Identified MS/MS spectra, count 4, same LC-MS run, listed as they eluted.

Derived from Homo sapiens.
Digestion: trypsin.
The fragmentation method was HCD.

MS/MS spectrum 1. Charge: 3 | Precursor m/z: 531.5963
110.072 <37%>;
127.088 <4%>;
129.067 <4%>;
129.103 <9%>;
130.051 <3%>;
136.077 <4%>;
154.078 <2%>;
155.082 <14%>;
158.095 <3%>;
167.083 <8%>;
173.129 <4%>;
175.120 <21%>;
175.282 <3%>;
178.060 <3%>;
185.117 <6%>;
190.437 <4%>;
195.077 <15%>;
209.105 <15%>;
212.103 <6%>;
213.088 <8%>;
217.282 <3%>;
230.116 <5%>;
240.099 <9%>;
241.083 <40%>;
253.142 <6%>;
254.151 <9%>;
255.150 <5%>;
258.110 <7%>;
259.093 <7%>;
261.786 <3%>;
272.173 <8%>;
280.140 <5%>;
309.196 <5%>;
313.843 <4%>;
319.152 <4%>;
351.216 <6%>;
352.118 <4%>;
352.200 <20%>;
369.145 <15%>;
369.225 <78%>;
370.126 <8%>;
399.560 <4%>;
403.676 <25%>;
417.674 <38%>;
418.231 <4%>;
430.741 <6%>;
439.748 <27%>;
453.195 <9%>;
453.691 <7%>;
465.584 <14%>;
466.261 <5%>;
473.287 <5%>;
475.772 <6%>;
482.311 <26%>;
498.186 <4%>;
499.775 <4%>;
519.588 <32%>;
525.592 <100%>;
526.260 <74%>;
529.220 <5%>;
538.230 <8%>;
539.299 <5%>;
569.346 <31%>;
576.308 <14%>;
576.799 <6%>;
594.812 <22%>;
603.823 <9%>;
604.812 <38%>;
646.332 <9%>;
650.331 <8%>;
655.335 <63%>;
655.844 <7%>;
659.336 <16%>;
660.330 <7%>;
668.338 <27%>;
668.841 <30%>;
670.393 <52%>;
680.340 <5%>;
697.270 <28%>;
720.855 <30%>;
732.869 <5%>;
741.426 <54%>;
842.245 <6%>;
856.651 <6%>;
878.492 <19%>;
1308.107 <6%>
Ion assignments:
* 175.120 = y1 +R
* 272.173 = y2 +P
* 369.225 = y3 +P
* 185.117 = y3²⁺
* 482.311 = y4 +L
* 569.346 = y5 +S
* 670.393 = y6 +T
* 741.426 = y7 +A
* 878.492 = y8 +H
* 439.748 = y8²⁺
* 539.299 = y10²⁺ +QA
* 603.823 = y11²⁺ +E
* 668.338 = y12²⁺ +E
* 732.869 = y13²⁺ +E
* 258.110 = b2 +QE
* 158.095 = y1-NH3
* 255.150 = y2-NH3
* 351.216 = y3-H2O
* 352.200 = y3-NH3
* 430.741 = y8-H2O²⁺
* 466.261 = y9-H2O²⁺
* 594.812 = y11-H2O²⁺
* 659.336 = y12-H2O²⁺
* 240.099 = b2-H2O
* 241.083 = b2-NH3
* 369.145 = b3-H2O
* 370.126 = b3-NH3
* 498.186 = b4-H2O
* 417.674 = b7-H2O²⁺
* 453.195 = b8-H2O²⁺
* 453.691 = b8-NH3²⁺
* 230.116 = a2
* 525.592 = prec-H2O³⁺
* 209.105 = int AH
* 259.093 = int EE
* 280.140 = int AHA
* 110.072 = imm. H
* 668.841 = y12²⁺ M+1
Ranking:
1) QEEEQAHATSLPPR	0.99
Modified residues: none; Error: +5.0 ppm; Order taken from the database: Q5-A6

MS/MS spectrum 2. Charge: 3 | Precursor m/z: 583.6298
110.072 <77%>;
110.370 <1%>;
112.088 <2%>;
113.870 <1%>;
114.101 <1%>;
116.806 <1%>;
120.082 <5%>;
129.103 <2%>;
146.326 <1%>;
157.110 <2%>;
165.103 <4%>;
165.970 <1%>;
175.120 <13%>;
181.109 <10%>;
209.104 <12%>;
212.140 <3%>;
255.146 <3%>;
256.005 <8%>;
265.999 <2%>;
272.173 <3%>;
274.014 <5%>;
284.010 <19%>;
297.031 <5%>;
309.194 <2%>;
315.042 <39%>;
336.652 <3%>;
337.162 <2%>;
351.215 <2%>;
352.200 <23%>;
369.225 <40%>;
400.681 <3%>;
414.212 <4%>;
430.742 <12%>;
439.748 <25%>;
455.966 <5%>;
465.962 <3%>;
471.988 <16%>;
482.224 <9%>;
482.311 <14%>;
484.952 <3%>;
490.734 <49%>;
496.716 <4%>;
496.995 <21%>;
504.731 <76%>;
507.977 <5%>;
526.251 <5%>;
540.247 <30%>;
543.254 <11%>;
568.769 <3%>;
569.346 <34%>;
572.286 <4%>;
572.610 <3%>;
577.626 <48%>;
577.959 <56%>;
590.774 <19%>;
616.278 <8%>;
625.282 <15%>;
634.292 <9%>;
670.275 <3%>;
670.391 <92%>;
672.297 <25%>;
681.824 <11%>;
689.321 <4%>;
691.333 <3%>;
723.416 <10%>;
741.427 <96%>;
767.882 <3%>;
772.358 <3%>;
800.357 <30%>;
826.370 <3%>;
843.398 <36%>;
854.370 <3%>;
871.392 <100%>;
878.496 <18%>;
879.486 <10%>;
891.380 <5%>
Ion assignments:
* 175.120 = y1 +R
* 272.173 = y2 +P
* 369.225 = y3 +P
* 482.311 = y4 +L
* 569.346 = y5 +S
* 670.391 = y6 +T
* 741.427 = y7 +A
* 878.496 = y8 +H
* 439.748 = y8²⁺
* 414.212 = b3 +RQE
* 543.254 = b4 +E
* 672.297 = b5 +E
* 336.652 = b5²⁺
* 800.357 = b6 +Q
* 400.681 = b6²⁺
* 871.392 = b7 +A
* 504.731 = b8²⁺ +H
* 540.247 = b9²⁺ +A
* 590.774 = b10²⁺ +T
* 634.292 = b11²⁺ +S
* 157.110 = y1-H2O
* 255.146 = y2-NH3
* 351.215 = y3-H2O
* 352.200 = y3-NH3
* 723.416 = y7-H2O
* 430.742 = y8-H2O²⁺
* 854.370 = b7-NH3
* 625.282 = b11-H2O²⁺
* 681.824 = b12-H2O²⁺
* 772.358 = a6
* 843.398 = a7
* 577.626 = prec-H2O³⁺
* 577.959 = prec-NH3³⁺
* 181.109 = int AH-CO
* 209.104 = int AH
* 337.162 = int QAH
* 110.072 = imm. H
* 112.088 = imm. R-NH3
Ranking:
1) RQEEEQAHATSLPPR	0.99
Modified residues: none; Error: +4.2 ppm; Order taken from the database: R1-E3

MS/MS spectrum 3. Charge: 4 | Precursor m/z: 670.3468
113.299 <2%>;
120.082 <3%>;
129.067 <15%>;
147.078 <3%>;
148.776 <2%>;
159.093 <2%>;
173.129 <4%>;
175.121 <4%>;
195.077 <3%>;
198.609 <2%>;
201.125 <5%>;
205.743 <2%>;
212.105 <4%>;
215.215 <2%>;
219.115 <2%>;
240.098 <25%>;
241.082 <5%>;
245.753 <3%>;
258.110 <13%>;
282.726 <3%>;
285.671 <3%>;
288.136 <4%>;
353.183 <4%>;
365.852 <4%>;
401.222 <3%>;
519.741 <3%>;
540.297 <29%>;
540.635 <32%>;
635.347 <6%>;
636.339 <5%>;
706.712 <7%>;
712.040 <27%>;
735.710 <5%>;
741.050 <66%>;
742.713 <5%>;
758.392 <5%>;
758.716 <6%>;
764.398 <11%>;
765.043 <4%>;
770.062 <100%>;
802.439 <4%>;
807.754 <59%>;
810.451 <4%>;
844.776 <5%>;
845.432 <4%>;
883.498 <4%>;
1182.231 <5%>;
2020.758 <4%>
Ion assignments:
* 175.121 = y1 +R
* 540.297 = y12³⁺
* 635.347 = y15³⁺ +GLD
* 712.040 = y17³⁺ +ET
* 741.050 = y18³⁺ +S
* 770.062 = y19³⁺ +S
* 807.754 = y20³⁺ +L
* 258.110 = b2 +EQ
* 240.098 = b2-H2O
* 241.082 = b2-NH3
* 353.183 = b3-H2O
* 173.129 = int LS-CO
* 201.125 = int LS
* 120.082 = imm. F
* 159.093 = imm. W
* 540.635 = y12³⁺ M+1
Ranking:
1) EQLSSETGLDMRVVQVWFQNRR	0.90
Modified residues: none; Error: +6.9 ppm; Order taken from the database: E1-Q2, E6-T7, G8-D10, M11-R21

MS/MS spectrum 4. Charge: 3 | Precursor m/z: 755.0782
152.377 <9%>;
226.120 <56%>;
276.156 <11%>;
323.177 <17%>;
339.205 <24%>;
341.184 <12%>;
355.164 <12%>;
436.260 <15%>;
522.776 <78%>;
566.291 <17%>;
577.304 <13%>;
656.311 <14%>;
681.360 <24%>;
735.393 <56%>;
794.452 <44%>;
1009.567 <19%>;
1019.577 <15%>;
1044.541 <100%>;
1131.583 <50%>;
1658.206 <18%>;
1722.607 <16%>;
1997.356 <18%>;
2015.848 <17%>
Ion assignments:
* 276.156 = y2 +EK
* 577.304 = y5 +GMI
* 1044.541 = y9
* 522.776 = y9²⁺
* 1131.583 = y10 +S
* 566.291 = y10²⁺
* 735.393 = y13²⁺ +PQL
* 1009.567 = y18²⁺
* 681.360 = b7
* 794.452 = b8 +L
* 226.120 = int PQ
* 339.205 = int PQI
* 355.164 = int PEQ
* 436.260 = int PPQI
* 656.311 = int PEQLGM
Ranking:
1) ASSPPQILPQLSPEQLGMIEK	0.90
Modified residues: none; Error: +8.7 ppm; Order taken from the database: A1-S3, P4-I7, P9-L11, P13-L16, G17-I19, E20-K21